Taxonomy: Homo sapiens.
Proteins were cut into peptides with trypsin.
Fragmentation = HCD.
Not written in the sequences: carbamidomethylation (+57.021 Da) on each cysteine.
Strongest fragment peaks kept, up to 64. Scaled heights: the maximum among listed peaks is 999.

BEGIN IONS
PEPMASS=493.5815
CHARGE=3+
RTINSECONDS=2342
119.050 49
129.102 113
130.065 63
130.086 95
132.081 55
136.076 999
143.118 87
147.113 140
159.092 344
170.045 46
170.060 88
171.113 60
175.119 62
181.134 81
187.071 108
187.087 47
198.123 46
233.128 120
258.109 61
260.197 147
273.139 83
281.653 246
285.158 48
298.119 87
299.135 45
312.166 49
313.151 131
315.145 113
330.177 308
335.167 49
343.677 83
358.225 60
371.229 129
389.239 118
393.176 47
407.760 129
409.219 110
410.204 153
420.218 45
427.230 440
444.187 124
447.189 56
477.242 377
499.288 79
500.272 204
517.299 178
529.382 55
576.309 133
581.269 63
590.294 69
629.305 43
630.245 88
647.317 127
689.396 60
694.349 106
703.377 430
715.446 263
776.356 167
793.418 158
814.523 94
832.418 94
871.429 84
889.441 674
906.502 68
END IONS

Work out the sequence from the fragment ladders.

Precursor: m/z 493.5815; charge: 3+; neutral mass: 1477.723 Da.

Start at 19.018 (water plus a proton) and follow the y series from the C-terminus:
y1 147.113: +128.095 = K
y2 260.197: +113.084 = L/I
y3 389.239: +129.042 = E
y4 517.299: +128.060 = Q
y5 703.377: +186.078 = W
y6 832.418: +129.041 = E
y7 889.441: +57.023 = G
From the final y ion to the full peptide (MH+): 589.29 = unidentified residues

b series read N-terminus first; origin at a proton (1.007):
b? 330.177: +329.170 = unidentified residues
b? 427.230: +97.053 = P
b? 590.294: +163.064 = Y
b? 647.317: +57.023 = G
b? 776.356: +129.039 = E

The steps fix [gap 329.170]PYGEWQELK, where a mass stands for residues that they leave open. Leu and Ile weigh the same, so both are written L.

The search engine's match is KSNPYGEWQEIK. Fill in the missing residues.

329.170 = KSN (calculated 329.170)
Its calculated mass is 1477.720 Da, and the precursor gives 1477.723.

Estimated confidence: 0.99
Annotation:
129.102 → y1-H2O
130.086 → y1-NH3
136.076 → immonium Y
147.113 → y1
159.092 → immonium W
187.071 → int GE
198.123 → b2-H2O
258.109 → int QE
260.197 → y2
299.135 → int SNP
312.166 → b3-H2O
313.151 → b3-NH3
315.145 → int WQ
330.177 → b3
343.677 → y5-NH3^2
371.229 → y3-H2O
389.239 → y3
409.219 → b4-H2O
410.204 → b4-NH3
427.230 → b4
444.187 → int EWQ
447.189 → int PYGE
499.288 → y4-H2O
500.272 → y4-NH3
517.299 → y4
590.294 → b5
629.305 → b6-H2O
647.317 → b6
703.377 → y5
776.356 → b7
832.418 → y6
871.429 → y7-H2O
889.441 → y7